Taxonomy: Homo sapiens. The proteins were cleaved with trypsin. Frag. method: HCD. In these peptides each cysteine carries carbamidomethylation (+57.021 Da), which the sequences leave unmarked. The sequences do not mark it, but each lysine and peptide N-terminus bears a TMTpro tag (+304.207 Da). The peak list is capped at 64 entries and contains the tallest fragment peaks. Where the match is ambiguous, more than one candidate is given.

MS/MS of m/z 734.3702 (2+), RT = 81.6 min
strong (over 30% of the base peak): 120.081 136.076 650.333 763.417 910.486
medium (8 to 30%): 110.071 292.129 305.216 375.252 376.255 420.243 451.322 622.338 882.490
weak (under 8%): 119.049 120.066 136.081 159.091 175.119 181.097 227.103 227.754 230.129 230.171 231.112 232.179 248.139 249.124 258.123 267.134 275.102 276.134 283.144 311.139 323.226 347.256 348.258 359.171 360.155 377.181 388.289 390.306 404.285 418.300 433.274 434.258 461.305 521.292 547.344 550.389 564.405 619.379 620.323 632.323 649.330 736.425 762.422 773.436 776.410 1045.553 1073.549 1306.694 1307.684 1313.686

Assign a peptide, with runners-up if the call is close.
DTEIFYQFT (confidence 99%)

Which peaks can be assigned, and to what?
120.066	y(1)
120.081	immonium F
136.076	immonium Y
248.139	internal QF-CO
249.124	y(2)-H2O
267.134	y(2)
276.134	internal QF
283.144	internal FY-CO
292.129	internal YQ
305.216	cleaved tag
311.139	internal FY
377.181	y(3)-H2O
420.243	b(1)
521.292	b(2)
622.338	a(3)
632.323	b(3)-H2O
650.333	b(3)
763.417	b(4)
882.490	a(5)
910.486	b(5)
1045.553	a(6)
1073.549	b(6)

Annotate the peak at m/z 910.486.
The ion b(5) accounts for m/z 910.486: the first 5 residues (DTEIF), charge 1+.

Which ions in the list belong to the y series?
y1 and y2.

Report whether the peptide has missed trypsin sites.
There are none.